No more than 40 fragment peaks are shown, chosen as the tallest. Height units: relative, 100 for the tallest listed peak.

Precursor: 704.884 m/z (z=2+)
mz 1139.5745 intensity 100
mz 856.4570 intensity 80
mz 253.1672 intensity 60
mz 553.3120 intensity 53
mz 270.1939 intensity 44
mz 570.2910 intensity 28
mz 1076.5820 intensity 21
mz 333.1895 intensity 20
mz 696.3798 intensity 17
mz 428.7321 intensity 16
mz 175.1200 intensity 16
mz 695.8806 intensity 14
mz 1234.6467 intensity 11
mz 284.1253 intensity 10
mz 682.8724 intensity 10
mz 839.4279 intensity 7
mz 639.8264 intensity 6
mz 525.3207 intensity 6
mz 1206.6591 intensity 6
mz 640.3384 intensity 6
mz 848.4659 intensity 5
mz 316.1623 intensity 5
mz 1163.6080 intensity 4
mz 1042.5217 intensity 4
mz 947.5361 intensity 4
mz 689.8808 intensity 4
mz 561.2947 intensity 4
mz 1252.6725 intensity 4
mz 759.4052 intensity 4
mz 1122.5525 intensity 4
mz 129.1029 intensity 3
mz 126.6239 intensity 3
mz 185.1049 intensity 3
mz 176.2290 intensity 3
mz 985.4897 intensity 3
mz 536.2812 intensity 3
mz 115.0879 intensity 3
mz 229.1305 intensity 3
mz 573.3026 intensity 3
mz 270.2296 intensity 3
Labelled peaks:
- 175.1200: y(1)
- 229.1305: y(2)-NH3
- 253.1672: b(2)-NH3
- 270.1939: b(2)
- 284.1253: int PGE
- 316.1623: y(3)-NH3
- 333.1895: y(3)
- 428.7321: y(8)++
- 525.3207: a(5)
- 536.2812: b(5)-NH3
- 553.3120: b(5)
- 570.2910: y(11)++
- 573.3026: b(11)-H2O++
- 639.8264: y(12)-NH3++
- 695.8806: p-H2O++
- 696.3798: p-H2O++ iso1
- 759.4052: y(7)
- 839.4279: y(8)-NH3
- 848.4659: b(8)
- 856.4570: y(8)
- 947.5361: b(9)
- 1042.5217: y(10)
- 1076.5820: b(10)
- 1122.5525: y(11)-NH3
- 1139.5745: y(11)
- 1163.6080: b(11)
- 1206.6591: a(12)
- 1234.6467: b(12)
First choice: LRPGEPPTVESAR (prob. 99%)
Modifications: none
Intensity explained: 92%
Bonds covered: 9 of 12
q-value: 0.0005
Precursor neutral mass: 1407.753 Da
Residues whose order the peaks leave open: L1-R2, G4-E5, P7-T8

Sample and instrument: The biological material was derived from Desulfofundulus sp. TPOSR. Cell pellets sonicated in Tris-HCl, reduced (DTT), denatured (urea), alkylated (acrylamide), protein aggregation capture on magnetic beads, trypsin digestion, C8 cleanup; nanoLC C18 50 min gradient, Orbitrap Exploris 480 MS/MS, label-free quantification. Recorded for this sample: strain: TPOSR (DSM 110707); genome: GCF_011393055.1; material: cells; treatment: methanol (20 mM) as electron donor; time: mid-exponential phase. Digestion: trypsin. Fragmentation by HCD; spectra measured on Orbitrap Exploris 480.